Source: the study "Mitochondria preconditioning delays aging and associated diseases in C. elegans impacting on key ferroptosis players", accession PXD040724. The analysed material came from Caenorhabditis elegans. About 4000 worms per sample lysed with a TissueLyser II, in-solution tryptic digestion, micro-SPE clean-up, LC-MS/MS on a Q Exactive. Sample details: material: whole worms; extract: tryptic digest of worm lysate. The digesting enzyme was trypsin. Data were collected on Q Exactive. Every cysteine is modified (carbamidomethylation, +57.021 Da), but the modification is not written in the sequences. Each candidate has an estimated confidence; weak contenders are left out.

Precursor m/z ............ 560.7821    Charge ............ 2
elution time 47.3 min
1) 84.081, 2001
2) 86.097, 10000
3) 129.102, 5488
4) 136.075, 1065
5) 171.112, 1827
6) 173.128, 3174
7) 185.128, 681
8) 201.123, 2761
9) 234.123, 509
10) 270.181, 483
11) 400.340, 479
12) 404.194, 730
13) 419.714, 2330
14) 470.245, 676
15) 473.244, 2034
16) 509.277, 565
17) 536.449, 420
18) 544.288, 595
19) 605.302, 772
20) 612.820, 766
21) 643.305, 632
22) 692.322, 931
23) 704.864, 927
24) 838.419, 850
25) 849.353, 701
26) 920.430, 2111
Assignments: 605.302: y5; 692.322: y6 +S; 920.430: y8 +DI; 201.123: b2 +VT; 129.102: y1-H2O; 173.128: a2; 84.081: Imm-K-NH3; 86.097: Imm-L/I
Best candidate: VTDISPETMK (90%)
Calculated monoisotopic mass: 1119.5482 Da
Error: +1.3 ppm
Share of listed intensity explained: 63%
Bonds covered: 3 of 9
From protein: Insulin-degrading enzyme (CELE_F44E7.4, O16249)
Location: 525-534
Observed mass: 1119.550 Da